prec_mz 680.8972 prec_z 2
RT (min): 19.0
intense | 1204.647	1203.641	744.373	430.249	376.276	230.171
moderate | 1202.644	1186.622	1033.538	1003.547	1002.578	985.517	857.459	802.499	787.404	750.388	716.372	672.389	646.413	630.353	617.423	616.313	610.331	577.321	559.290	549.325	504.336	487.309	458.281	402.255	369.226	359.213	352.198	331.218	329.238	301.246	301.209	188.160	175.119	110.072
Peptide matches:
1) (tmt)-EAEGQLQK(tmt) (0.99)
Mods: a TMT 6/10/11-plex tag on the N-terminus and a TMT 6/10/11-plex tag on K8
Calculated monoisotopic mass: 1359.7764 Da
Mass error: +2.6 ppm
Bond coverage: 7 of 7
Source protein: Plectin (PLEC, Q15149)
Position in protein: 870-877
Taxon: Homo sapiens
Ions assigned:
230.17,tag ion
331.22,a_1
359.21,b_1
376.28,y_1
402.26,a_2
430.25,b_2
487.31,y_2-NH3
504.34,y_2
559.29,b_3
616.31,b_4
617.42,y_3
672.39,precursor-NH3^2+
744.37,b_5
802.50,y_5
857.46,b_6
985.52,b_7
1002.58,y_7

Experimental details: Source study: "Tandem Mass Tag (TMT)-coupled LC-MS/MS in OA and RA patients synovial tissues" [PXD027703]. The biological source of the sample is Homo sapiens. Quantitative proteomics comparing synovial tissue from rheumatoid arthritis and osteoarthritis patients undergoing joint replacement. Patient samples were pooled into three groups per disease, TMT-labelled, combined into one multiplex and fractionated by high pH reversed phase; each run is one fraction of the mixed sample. The sample: run type: fraction series; material: synovial tissue; mixed groups: rheumatoid arthritis pools and osteoarthritis pools; extract: high pH reversed-phase peptide fraction. Digestion was done with trypsin. Recorded with HCD fragmentation (instrument: Q Exactive).